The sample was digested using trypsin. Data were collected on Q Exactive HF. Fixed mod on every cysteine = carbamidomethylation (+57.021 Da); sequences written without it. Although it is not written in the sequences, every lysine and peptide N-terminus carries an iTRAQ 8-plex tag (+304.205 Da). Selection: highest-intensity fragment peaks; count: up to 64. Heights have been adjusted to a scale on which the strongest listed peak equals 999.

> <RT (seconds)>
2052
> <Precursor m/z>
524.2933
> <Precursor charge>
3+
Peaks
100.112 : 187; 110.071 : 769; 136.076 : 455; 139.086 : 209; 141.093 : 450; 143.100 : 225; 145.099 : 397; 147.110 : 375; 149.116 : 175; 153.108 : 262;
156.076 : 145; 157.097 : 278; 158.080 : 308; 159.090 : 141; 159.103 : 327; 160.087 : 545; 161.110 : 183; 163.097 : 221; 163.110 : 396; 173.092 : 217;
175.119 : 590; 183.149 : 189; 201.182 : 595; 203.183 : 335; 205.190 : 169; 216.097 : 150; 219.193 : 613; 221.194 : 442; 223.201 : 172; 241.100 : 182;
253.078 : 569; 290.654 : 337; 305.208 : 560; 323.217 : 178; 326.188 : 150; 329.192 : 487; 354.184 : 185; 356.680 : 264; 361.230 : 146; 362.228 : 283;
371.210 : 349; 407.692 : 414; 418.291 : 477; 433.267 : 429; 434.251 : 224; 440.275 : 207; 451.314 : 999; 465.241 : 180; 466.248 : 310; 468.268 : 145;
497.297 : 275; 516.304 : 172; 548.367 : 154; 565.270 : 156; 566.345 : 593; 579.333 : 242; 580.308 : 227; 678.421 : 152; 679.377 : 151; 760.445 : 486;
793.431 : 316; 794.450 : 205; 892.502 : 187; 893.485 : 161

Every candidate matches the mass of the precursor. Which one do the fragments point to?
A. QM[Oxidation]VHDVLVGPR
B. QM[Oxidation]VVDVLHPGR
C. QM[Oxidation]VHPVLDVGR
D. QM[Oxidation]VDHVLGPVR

Answer: B
Matched b and y ions stand at 6 for A, 10 for B, 5 for C and 5 for D.

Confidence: 99%
Fragment annotation: {"y1": 175.119, "y3": 329.192, "y4": 466.248, "y5": 579.333, "y7": 793.431, "y8": 892.502, "b1": 433.267, "b2": 580.308, "b3": 679.377, "b5": 893.485, "b4-18": 760.445, "H immonium": 110.071}